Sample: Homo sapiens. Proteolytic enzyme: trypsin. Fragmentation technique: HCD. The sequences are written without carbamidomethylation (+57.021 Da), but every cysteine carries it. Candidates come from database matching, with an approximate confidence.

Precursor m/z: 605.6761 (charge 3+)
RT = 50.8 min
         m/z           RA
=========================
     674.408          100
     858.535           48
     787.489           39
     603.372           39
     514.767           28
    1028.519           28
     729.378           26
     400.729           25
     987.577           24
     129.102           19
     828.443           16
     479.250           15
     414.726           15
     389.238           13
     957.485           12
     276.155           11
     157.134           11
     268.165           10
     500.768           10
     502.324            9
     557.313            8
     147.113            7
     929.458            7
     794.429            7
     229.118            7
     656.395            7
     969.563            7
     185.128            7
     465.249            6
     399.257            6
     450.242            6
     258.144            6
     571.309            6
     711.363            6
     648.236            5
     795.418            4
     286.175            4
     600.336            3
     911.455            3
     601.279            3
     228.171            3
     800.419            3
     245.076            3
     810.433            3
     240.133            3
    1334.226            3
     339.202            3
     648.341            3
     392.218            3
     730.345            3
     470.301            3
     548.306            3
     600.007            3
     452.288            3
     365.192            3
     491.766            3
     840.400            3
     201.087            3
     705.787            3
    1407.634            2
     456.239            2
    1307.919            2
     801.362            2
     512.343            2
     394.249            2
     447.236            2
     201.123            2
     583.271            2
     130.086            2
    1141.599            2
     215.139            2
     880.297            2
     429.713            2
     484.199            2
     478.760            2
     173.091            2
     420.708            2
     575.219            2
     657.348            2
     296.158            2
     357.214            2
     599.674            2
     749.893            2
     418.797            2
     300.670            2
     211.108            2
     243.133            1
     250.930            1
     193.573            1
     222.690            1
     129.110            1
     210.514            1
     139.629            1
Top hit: VKKEDEVQ[+0.9840]AIATLIEK
Confidence in the match: confident
Competing matches: nothing close
Elemental formula: C80H139N19O28
Calculated mass: 1814.0037 Da
Precursor mass error: +1.5 ppm
Intensity explained: 78%
Protein match: Coiled-coil domain-containing protein 43 (CCDC43, Q96MW1)
Residues: 94-109
Species: Homo sapiens
Order not shown by the fragments: V1-K2, K3-D5
Peaks accounted for: y6 = 674.41 | y8 = 858.54 | y7 = 787.49 | y5 = 603.37 | b9++ = 514.77 | b9 = 1028.52 | b6 = 729.38 | y9 = 987.58 | y1-H2O = 129.10 | b7 = 828.44 | b8++ = 479.25 | b7++ = 414.73 | y3 = 389.24 | b8 = 957.49 | y2 = 276.16 | int(AI-CO) = 157.13 | int(IAT-H2O) = 268.17 | y4 = 502.32 | y1 = 147.11 | y14++ = 794.43 | int(EV) = 229.12 | y6-H2O = 656.40 | y9-H2O = 969.56 | int(AI) = 185.13 | y2-H2O = 258.14 | b10++ = 571.31 | b6-H2O = 711.36 | int(IAT) = 286.18 | b5 = 600.34 | b2 = 228.17 | int(ED) = 245.08 | b7-H2O = 810.43 | b12-H2O++ = 648.34 | prec-NH3+++ = 600.01 | b6++ = 365.19 | int(Q[+0.9840]A) = 201.09 | y7++ = 394.25 | int(EV-CO) = 201.12 | y1-NH3 = 130.09 | b10 = 1141.60 | int(TL) = 215.14 | int(AT) = 173.09 | b12++ = 657.35 | int(AIAT) = 357.21 | prec-H2O+++ = 599.67 | b5++ = 300.67 | int(EV-H2O) = 211.11 | int(IE) = 243.13